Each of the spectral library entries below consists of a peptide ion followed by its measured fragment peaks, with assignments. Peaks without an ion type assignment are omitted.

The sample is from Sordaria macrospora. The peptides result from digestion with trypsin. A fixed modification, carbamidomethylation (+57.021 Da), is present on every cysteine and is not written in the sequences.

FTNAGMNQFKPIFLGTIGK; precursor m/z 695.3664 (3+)
147.11 = 870 y1
183.15 = 2315 internal-PI-CO
186.09 = 2196 internal-NA
204.13 = 3581 y2
211.14 = 2232 internal-PI
216.10 = 966 internal-TN
221.13 = 6674 a2
231.11 = 1914 b2-H2O
243.11 = 1999 internal-NQ
249.12 = 3584 b2
317.22 = 1282 y3
475.29 = 2585 y5
735.44 = 1777 y7
861.48 = 779 y16²⁺
918.50 = 1276 y17²⁺
945.58 = 9999 y9
969.51 = 1230 b18²⁺
1073.68 = 1742 y10
1220.75 = 1565 y11
Estimated confidence: 90%

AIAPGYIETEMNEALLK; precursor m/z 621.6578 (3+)
129.10 = 1551 y1-H2O
130.09 = 731 y1-NH3
136.08 = 2522 imm. Y
147.11 = 2622 y1
155.08 = 2073 internal-PG
157.13 = 9999 a2
185.13 = 8105 b2
203.10 = 749 internal-ET-CO
231.10 = 849 internal-ET
256.17 = 1439 b3
260.20 = 1545 y2
315.13 = 1310 internal-NEA
318.15 = 4248 internal-PGY
373.28 = 825 y3
389.18 = 1842 internal-APGY
431.23 = 1161 internal-PGYI
444.31 = 2044 y4
560.27 = 757 internal-PGYIE
573.30 = 818 b6
687.39 = 2866 y6
818.44 = 4721 y7
947.47 = 716 y8
1048.53 = 1960 y9
1049.53 = 2151 y9 isotope
1177.58 = 1081 y10
1273.65 = 742 y11-NH3
Estimated confidence: 99%

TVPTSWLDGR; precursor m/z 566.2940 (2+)
86.10 = 103 imm. L/I
159.09 = 182 imm. W
171.11 = 2641 internal-PT-CO
173.13 = 9999 a2
175.12 = 164 y1
181.10 = 796 internal-PT-H2O
199.11 = 2759 internal-PT
201.12 = 2369 b2
232.14 = 4362 y2
268.13 = 1122 internal-PTS-H2O
274.12 = 224 internal-SW
286.14 = 476 internal-PTS
347.17 = 922 y3
457.23 = 127 y8-H2O²⁺
460.25 = 1706 y4
466.23 = 4462 y8²⁺
646.33 = 2453 y5
700.33 = 591 internal-PTSWLD
715.35 = 413 y6-H2O
733.36 = 8827 y6
816.40 = 259 y7-H2O
834.41 = 6279 y7
913.45 = 538 y8-H2O
931.46 = 9560 y8
Estimated confidence: 99%